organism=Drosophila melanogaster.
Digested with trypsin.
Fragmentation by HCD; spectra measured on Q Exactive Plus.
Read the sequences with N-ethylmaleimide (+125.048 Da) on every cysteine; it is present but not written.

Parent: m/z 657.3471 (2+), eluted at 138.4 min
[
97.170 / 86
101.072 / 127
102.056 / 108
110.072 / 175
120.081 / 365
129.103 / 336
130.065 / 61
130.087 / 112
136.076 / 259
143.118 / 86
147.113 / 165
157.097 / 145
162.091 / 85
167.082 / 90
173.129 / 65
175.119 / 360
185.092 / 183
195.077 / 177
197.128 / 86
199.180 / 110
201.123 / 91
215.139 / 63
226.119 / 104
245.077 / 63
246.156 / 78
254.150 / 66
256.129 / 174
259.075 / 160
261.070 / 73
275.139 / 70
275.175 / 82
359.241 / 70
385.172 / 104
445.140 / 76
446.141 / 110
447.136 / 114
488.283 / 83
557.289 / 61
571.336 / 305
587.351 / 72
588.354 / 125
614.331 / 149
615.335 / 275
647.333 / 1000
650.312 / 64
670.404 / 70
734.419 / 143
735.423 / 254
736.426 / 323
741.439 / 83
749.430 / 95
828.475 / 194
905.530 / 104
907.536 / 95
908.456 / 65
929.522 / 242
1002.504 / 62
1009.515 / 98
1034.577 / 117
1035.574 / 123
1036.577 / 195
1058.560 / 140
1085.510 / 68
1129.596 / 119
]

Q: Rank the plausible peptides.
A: SPAETSAVPWLR 0.99

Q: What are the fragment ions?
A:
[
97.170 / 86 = ?
101.072 / 127 = ?
102.056 / 108 = imm E
110.072 / 175 = ?
120.081 / 365 = ?
129.103 / 336 = ?
130.065 / 61 = ?
130.087 / 112 = ?
136.076 / 259 = ?
143.118 / 86 = ?
147.113 / 165 = ?
157.097 / 145 = a2
162.091 / 85 = ?
167.082 / 90 = b2-18
173.129 / 65 = ?
175.119 / 360 = y1
185.092 / 183 = b2
195.077 / 177 = ?
197.128 / 86 = ?
199.180 / 110 = ?
201.123 / 91 = ?
215.139 / 63 = ?
226.119 / 104 = ?
245.077 / 63 = ?
246.156 / 78 = ?
254.150 / 66 = ?
256.129 / 174 = b3
259.075 / 160 = ?
261.070 / 73 = ?
275.139 / 70 = ?
275.175 / 82 = ?
359.241 / 70 = ?
385.172 / 104 = b4
445.140 / 76 = ?
446.141 / 110 = ?
447.136 / 114 = ?
488.283 / 83 = ?
557.289 / 61 = ?
571.336 / 305 = y4
587.351 / 72 = ?
588.354 / 125 = ?
614.331 / 149 = ?
615.335 / 275 = ?
647.333 / 1000 = ?
650.312 / 64 = ?
670.404 / 70 = y5
734.419 / 143 = ?
735.423 / 254 = ?
736.426 / 323 = ?
741.439 / 83 = y6
749.430 / 95 = ?
828.475 / 194 = y7
905.530 / 104 = ?
907.536 / 95 = ?
908.456 / 65 = ?
929.522 / 242 = y8
1002.504 / 62 = ?
1009.515 / 98 = ?
1034.577 / 117 = ?
1035.574 / 123 = ?
1036.577 / 195 = ?
1058.560 / 140 = y9
1085.510 / 68 = ?
1129.596 / 119 = y10
]